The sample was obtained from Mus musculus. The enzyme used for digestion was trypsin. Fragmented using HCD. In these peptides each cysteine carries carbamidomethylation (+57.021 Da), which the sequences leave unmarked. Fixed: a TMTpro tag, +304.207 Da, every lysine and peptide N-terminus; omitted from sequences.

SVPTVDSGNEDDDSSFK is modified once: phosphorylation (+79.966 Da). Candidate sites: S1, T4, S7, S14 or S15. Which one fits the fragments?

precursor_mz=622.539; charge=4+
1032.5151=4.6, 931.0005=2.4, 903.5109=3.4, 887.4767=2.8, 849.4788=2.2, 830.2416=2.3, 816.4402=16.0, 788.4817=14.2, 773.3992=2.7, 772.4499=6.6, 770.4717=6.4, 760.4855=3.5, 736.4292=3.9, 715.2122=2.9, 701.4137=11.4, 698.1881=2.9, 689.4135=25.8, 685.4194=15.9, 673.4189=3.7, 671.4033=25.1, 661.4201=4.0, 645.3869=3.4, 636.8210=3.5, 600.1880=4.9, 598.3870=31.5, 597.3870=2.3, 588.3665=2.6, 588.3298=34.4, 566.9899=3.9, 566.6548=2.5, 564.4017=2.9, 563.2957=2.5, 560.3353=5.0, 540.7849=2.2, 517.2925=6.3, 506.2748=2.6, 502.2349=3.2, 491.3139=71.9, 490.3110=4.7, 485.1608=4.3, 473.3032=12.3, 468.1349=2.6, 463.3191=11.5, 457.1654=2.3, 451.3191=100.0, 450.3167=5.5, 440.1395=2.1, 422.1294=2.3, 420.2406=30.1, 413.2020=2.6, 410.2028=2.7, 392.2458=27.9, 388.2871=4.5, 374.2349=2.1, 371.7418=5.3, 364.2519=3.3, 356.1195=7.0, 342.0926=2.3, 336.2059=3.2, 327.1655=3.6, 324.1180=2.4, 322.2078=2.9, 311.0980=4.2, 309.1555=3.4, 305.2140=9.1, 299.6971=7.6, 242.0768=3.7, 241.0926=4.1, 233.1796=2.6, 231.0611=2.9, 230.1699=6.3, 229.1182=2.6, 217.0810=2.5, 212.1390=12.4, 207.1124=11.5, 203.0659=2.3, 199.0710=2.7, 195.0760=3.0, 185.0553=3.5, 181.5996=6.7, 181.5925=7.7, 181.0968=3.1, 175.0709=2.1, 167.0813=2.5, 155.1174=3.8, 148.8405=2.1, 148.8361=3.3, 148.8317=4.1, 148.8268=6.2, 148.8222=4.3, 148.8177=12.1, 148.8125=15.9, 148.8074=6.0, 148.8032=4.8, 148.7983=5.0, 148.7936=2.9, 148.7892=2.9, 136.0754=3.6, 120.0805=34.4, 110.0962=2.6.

The site is S7, and the peptide is written SVPTVDS[Phospho]GNEDDDSSFK. The modification must be on S7, not on T4, to fit b4+ at 689.4135, b5+ at 788.4817 and b6+ at 903.5109. For b1+ at 392.2458, b2+ at 491.3139 and b4+ at 689.4135, S7 gives a match and placement on S1 gives none. On the basis of y4+ at 772.4499 and y5+ at 887.4767, the site that fits is S7, not S14.

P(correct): 0.99
Explained peaks:
* 120.0805 = Imm-F
* 175.0709 = int. SS
* 185.0553 = int. DS-H2O
* 203.0659 = int. DS
* 231.0611 = int. DD
* 299.6971 = y2++
* 305.2140 = whole tag
* 364.2519 = a1+
* 392.2458 = b1+
* 413.2020 = int. PTVD
* 451.3191 = y1+
* 463.3191 = a2+
* 473.3032 = b2-H2O+
* 491.3139 = b2+
* 588.3665 = b3+
* 598.3870 = y2+
* 661.4201 = a4+
* 671.4033 = b4-H2O+
* 685.4194 = y3+
* 689.4135 = b4+
* 760.4855 = a5+
* 770.4717 = b5-H2O+
* 772.4499 = y4+
* 788.4817 = b5+
* 887.4767 = y5+
* 903.5109 = b6+